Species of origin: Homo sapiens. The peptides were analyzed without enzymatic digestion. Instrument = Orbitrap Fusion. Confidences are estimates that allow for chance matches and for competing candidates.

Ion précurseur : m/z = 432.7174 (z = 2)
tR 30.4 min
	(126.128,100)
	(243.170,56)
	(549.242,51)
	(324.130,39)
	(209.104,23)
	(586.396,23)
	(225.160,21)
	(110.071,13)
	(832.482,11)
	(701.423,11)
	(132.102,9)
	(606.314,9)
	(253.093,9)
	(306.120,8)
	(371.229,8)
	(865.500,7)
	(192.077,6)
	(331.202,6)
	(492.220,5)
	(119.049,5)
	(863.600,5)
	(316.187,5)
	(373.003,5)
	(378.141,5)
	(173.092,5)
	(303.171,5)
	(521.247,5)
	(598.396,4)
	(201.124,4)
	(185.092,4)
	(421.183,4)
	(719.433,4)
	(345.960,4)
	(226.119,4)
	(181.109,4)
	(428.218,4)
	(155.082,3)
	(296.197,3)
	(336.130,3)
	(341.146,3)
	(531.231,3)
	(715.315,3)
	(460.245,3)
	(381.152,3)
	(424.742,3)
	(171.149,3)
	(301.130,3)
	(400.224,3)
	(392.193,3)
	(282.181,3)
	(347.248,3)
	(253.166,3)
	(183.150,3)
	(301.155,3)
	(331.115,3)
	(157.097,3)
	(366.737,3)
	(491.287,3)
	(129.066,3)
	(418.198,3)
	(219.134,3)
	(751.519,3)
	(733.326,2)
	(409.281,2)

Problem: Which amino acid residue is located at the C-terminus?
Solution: L/I (leucine or isoleucine).

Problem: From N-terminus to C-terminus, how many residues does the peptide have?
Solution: Number of residues: 9.

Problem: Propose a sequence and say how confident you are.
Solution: AHDPAGPSL (prob. 99%)

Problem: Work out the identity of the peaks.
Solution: 110.07 [imm(H)]; 132.10 [y1+]; 181.11 [a2+]; 201.12 [y2-H2O+]; 209.10 [b2+]; 219.13 [y2+]; 226.12 [PAG internal]; 306.12 [b3-H2O+]; 316.19 [y3+]; 324.13 [b3+]; 341.15 [DPAG internal]; 421.18 [b4+]; 492.22 [b5+]; 521.25 [a6+]; 531.23 [b6-H2O+]; 549.24 [b6+]; 715.32 [b8-H2O+]; 733.33 [b8+]

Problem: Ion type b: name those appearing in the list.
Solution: b2, b3, b4, b5, b6 and b8.

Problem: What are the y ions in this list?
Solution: y1, y2 and y3.